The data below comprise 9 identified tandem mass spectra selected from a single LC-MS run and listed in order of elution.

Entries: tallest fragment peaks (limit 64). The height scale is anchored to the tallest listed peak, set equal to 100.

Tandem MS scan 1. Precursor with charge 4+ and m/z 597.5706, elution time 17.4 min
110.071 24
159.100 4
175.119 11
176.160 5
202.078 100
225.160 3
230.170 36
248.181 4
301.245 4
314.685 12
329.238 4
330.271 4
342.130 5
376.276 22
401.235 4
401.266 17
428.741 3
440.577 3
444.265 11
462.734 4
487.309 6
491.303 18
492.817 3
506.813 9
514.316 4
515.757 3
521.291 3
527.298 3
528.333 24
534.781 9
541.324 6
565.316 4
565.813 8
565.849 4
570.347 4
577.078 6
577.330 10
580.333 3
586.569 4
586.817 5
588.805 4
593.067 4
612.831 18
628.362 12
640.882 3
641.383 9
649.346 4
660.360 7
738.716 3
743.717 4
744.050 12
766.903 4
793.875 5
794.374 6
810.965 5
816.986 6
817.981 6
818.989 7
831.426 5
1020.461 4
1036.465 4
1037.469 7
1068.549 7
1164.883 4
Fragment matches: y1 = 376.276, y2 = 491.303, y3 = 628.362, y3++ = 314.685, y5++ = 428.741, y7 = 1068.549, y7++ = 534.781, y8++ = 612.831, y11++ = 793.875, b1 = 329.238, b2 = 444.265, b3++ = 401.266, b5++ = 506.813, b7++ = 660.360, b7+++ = 440.577, a1 = 301.245, precursor-H2O++++ = 593.067, internal PDE = 342.130, internal DK[+229.1629]P = 570.347, immonium H = 110.071, cleaved tag = 230.170, y11++ isotope = 794.374
Peptide: [+229.1629]-VDK[+229.1629]PNC[+47.9847]RPDEVHDK[+229.1629]
Confidence in the match: 0.90
Modified residues: a TMT 6/10/11-plex tag on the N-terminus, a TMT 6/10/11-plex tag on K3, trioxidation on C6 and a TMT 6/10/11-plex tag on K14
Elemental formula: C92[13C]12H170N25[15N]3O33S
Monoisotopic mass: 2386.2519 Da
Mass error: +0.6 ppm

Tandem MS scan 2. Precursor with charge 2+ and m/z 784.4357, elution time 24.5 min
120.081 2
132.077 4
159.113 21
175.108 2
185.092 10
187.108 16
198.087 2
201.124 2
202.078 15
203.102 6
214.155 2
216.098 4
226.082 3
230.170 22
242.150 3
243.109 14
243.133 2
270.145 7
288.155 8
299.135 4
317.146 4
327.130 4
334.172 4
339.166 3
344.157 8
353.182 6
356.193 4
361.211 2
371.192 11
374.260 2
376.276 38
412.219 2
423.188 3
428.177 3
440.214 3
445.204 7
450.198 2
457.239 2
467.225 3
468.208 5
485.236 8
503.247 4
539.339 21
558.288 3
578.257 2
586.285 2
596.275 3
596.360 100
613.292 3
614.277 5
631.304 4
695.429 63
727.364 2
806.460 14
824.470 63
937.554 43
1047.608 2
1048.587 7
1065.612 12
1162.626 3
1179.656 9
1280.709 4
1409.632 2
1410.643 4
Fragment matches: y1 = 376.276, y2 = 539.339, y3 = 596.360, y4 = 695.429, y5 = 824.470, y6 = 937.554, y7 = 1065.612, y8 = 1179.656, y9 = 1280.709, b2 = 187.108, b3 = 288.155, b5 = 503.247, b6 = 631.304, y5-H2O = 806.460, y7-H2O = 1047.608, y7-NH3 = 1048.587, y8-NH3 = 1162.626, b3-H2O = 270.145, b4-H2O = 371.192, b5-H2O = 485.236, b6-H2O = 613.292, b6-NH3 = 614.277, b7-NH3 = 727.364, a2 = 159.113, internal TT-CO = 175.108, internal TT-H2O = 185.092, internal TN-H2O = 198.087, internal VT = 201.124, internal TT = 203.102, internal QL-CO = 214.155, internal TN = 216.098, internal QL = 242.150, internal NQ = 243.109, internal LE = 243.133, internal TTN-H2O = 299.135, internal TTN = 317.146, internal TNQ = 344.157, internal NQL = 356.193, internal TTNQ = 445.204, internal TNQL = 457.239, cleaved tag = 230.170
Peptide: SVTTNQLEVGYK[+229.1629]
Confidence in the match: 0.90
Modified residues: a TMT 6/10/11-plex tag on K12
Elemental formula: C66[13C]4H115N16[15N]O23
Monoisotopic mass: 1566.8456 Da
Mass error: +7.2 ppm

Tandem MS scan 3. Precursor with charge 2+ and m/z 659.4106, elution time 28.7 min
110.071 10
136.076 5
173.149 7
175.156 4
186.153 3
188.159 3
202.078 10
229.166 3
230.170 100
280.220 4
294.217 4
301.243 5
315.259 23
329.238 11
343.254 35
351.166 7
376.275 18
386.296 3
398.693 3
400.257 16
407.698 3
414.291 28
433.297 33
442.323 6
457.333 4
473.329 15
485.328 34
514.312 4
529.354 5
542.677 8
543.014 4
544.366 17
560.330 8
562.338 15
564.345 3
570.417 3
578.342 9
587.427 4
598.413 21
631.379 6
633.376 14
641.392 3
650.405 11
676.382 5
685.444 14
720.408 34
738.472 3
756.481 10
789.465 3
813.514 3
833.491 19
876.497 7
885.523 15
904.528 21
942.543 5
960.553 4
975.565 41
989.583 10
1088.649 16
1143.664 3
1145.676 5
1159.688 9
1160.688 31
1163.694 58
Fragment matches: y1 = 376.275, y2 = 433.297, y3 = 562.338, y4 = 633.376, y5 = 720.408, y6 = 833.491, y7 = 904.528, y8 = 975.565, b1 = 343.254, b2 = 414.291, b3 = 485.328, b4 = 598.413, b5 = 685.444, b6 = 756.481, b7 = 885.523, b8 = 942.543, b6-H2O = 738.472, a1 = 315.259, a2 = 386.296, a3 = 457.333, a4 = 570.417, precursor-H2O++ = 650.405, cleaved tag = 230.170
Peptide: [+229.1629]-IAALSAEGK[+229.1629]
Confidence in the match: 0.99
Modified residues: a TMT 6/10/11-plex tag on the N-terminus and a TMT 6/10/11-plex tag on K9
Elemental formula: C53[13C]8H106N12[15N]2O17
Monoisotopic mass: 1316.8069 Da
Mass error: -0.2 ppm
Termini: one end was not made by the enzyme

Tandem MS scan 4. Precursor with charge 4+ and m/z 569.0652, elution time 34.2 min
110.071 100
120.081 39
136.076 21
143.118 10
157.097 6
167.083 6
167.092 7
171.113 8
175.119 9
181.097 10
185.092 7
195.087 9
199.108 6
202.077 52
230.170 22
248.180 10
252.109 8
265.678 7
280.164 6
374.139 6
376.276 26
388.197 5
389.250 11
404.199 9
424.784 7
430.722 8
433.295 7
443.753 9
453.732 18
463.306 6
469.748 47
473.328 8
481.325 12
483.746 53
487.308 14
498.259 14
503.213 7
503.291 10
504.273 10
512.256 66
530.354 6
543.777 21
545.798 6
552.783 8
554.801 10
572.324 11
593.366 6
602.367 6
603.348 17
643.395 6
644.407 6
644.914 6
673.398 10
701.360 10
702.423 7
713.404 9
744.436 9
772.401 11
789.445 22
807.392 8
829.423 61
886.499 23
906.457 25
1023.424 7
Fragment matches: y1 = 175.119, y3 = 389.250, y4 = 504.273, y5 = 603.348, y7 = 789.445, y8 = 886.499, y8++ = 443.753, b2 = 252.109, b7 = 807.392, b7++ = 404.199, b8 = 906.457, b8++ = 453.732, b10++ = 552.783, b10-H2O++ = 543.777, internal PSVVD = 498.259, immonium H = 110.071, immonium F = 120.081
Peptide: NHITHGFVPTVLAPSVVDITR
Confidence in the match: 0.99
Modified residues: none
Elemental formula: C103H165N29O29
Monoisotopic mass: 2272.2328 Da
Mass error: -0.5 ppm

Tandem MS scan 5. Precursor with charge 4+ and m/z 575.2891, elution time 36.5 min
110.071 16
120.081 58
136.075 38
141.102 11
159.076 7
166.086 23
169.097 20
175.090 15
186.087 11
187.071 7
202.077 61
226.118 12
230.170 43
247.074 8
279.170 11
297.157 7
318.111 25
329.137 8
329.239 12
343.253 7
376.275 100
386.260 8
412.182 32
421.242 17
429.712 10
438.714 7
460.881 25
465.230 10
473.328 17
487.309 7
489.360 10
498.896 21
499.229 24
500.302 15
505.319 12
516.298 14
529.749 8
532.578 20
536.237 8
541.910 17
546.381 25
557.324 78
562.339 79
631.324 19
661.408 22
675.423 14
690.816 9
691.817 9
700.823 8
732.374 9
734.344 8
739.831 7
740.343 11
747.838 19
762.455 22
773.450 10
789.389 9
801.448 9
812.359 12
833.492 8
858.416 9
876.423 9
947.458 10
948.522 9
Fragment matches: y1 = 376.275, y2 = 505.319, y3 = 562.339, y4 = 675.423, y10++ = 700.823, b1 = 329.239, b2 = 386.260, b3 = 500.302, b4 = 557.324, b6 = 801.448, y2-H2O = 487.309, y10-H2O++ = 691.817, y11-H2O++ = 740.343, a6 = 773.450, immonium F = 120.081, cleaved tag = 230.170
Peptide: [+229.1629]-VGNGPFPSELDNELGEK[+229.1629] plus a calcium ion in place of two protons (+37.947 Da), site not determined
Confidence in the match: 0.90

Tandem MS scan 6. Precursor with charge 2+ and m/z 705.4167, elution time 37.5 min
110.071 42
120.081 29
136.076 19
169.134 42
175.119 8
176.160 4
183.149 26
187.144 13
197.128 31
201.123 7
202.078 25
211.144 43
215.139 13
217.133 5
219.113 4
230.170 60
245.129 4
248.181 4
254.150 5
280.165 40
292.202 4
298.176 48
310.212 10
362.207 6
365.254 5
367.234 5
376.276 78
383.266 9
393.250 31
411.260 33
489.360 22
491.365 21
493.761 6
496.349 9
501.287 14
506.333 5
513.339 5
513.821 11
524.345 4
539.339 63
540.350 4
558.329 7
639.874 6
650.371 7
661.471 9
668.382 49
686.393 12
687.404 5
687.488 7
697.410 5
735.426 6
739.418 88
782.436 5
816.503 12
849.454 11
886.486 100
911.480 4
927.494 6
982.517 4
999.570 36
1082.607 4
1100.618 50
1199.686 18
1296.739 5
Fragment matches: y1 = 376.276, y2 = 539.339, y3 = 668.382, y4 = 739.418, y5 = 886.486, y6 = 999.570, y7 = 1100.618, y8 = 1199.686, y9 = 1296.739, b2 = 211.144, b3 = 310.212, b4 = 411.260, b5 = 524.345, y3-H2O = 650.371, y7-H2O = 1082.607, y9-H2O++ = 639.874, b3-H2O = 292.202, b4-H2O = 393.250, b5-H2O = 506.333, a2 = 183.149, a4 = 383.266, a5 = 496.349, internal PV-CO = 169.134, internal TL-CO = 187.144, internal PV = 197.128, internal VT = 201.123, internal TL = 215.139, internal FA = 219.113, internal PVT-H2O = 280.165, internal PVT = 298.176, internal TLF = 362.207, internal PVTLF = 558.329, immonium F = 120.081, immonium Y = 136.076, cleaved tag = 230.170
Peptide: IPVTLFAEYK[+229.1629]
Confidence in the match: 0.99
Modified residues: a TMT 6/10/11-plex tag on K10
Elemental formula: C66[13C]4H109N12[15N]O17
Monoisotopic mass: 1408.8169 Da
Mass error: +1.4 ppm

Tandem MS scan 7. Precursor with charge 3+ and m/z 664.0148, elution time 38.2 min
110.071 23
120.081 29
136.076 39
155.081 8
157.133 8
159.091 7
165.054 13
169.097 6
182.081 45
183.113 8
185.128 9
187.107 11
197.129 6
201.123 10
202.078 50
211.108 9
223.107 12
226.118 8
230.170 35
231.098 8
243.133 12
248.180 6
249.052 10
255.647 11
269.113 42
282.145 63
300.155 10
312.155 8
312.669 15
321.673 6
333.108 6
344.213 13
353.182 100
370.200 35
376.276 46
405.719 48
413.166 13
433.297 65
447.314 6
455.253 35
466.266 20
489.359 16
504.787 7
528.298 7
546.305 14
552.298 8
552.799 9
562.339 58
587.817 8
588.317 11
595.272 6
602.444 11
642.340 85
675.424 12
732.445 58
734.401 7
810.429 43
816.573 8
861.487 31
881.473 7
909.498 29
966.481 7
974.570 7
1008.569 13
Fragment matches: y1 = 182.081, y2 = 269.113, b1 = 344.213, b3 = 528.298, b4 = 642.340, b6 = 810.429, b7 = 909.498, b8 = 1008.569, immonium Y = 136.076, cleaved tag = 230.170
Peptide: [+229.1629]-NPSNPAVVTEIDGVVSY
Confidence in the match: 0.99
Modified residues: a TMT 6/10/11-plex tag on the N-terminus
Elemental formula: C85[13C]4H141N20[15N]O30
Monoisotopic mass: 1989.0258 Da
Mass error: -1.6 ppm
Termini: one end was not made by the enzyme

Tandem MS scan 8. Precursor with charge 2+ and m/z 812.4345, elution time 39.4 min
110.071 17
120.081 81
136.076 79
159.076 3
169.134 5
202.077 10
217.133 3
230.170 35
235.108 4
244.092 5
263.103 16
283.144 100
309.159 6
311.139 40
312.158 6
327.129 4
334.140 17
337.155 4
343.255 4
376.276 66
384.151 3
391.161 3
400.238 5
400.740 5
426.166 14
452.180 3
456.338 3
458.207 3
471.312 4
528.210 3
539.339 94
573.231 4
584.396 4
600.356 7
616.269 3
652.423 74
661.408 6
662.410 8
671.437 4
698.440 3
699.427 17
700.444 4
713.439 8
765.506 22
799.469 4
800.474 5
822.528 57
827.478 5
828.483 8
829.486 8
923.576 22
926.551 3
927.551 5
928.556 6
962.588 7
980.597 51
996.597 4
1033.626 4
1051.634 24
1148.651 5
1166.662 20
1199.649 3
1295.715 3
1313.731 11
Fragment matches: y1 = 376.276, y2 = 539.339, y3 = 652.423, y4 = 765.506, y5 = 822.528, y6 = 923.576, y7 = 980.597, y8 = 1051.634, y9 = 1166.662, y10 = 1313.731, b2 = 311.139, b3 = 458.207, b4 = 573.231, y7-H2O = 962.588, y8-H2O = 1033.626, y9-H2O = 1148.651, y10-H2O = 1295.715, a2 = 283.144, internal GT = 159.076, internal FD-CO = 235.108, internal DAG = 244.092, internal FD = 263.103, internal FDA = 334.140, internal FDAG = 391.161, internal YFD = 426.166, immonium F = 120.081, immonium Y = 136.076, cleaved tag = 230.170
Peptide: FYFDAGTGLLYK[+229.1629]
Confidence in the match: 0.99
Modified residues: a TMT 6/10/11-plex tag on K12
Elemental formula: C77[13C]4H115N14[15N]O20
Monoisotopic mass: 1622.8547 Da
Mass error: -0.2 ppm

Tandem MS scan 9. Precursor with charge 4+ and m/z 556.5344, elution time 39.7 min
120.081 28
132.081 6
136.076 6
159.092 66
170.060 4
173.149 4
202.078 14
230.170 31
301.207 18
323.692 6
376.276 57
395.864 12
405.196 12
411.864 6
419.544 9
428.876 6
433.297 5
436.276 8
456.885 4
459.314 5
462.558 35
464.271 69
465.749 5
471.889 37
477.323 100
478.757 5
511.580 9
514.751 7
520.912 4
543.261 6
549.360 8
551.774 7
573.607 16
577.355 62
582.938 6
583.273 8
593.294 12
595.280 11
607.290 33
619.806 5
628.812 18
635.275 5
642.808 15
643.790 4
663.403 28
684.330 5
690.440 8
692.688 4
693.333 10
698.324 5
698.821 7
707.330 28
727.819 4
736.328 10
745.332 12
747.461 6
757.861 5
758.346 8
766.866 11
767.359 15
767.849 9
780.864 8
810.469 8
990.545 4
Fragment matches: y1 = 376.276, y2 = 477.323, y3 = 663.403, y4 = 810.469, b1 = 301.207, b2 = 464.271, b3 = 577.355, b4 = 690.440, b5 = 747.461, y2-H2O = 459.314, y3-NH3++ = 323.692, y11-H2O++ = 758.346, a2 = 436.276, a3 = 549.360, immonium F = 120.081, immonium Y = 136.076, immonium W = 159.092, cleaved tag = 230.170
Peptide: [+229.1629]-AYLLGQDGQAEFWTK[+229.1629] + a calcium ion in place of two protons (+37.947 Da) (site open)
Confidence in the match: 0.90

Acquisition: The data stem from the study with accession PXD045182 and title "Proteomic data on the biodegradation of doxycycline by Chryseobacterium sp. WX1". Sampled organism(s): Chryseobacterium sp. P567. Cells lysed in 8 M urea/1% SDS with sonication, BCA quantified, reduced, alkylated, digested; peptides TMT-labelled, pooled, fractionated by high-pH C18 UPLC; fractions analysed on Orbitrap Exploris 480. Sample details: strain: WX1; material: cells; time: 24 h; medium: doxycycline degradation medium. Proteolysis: trypsin. Acquisition details: instrument Orbitrap Exploris 480, fragmentation HCD.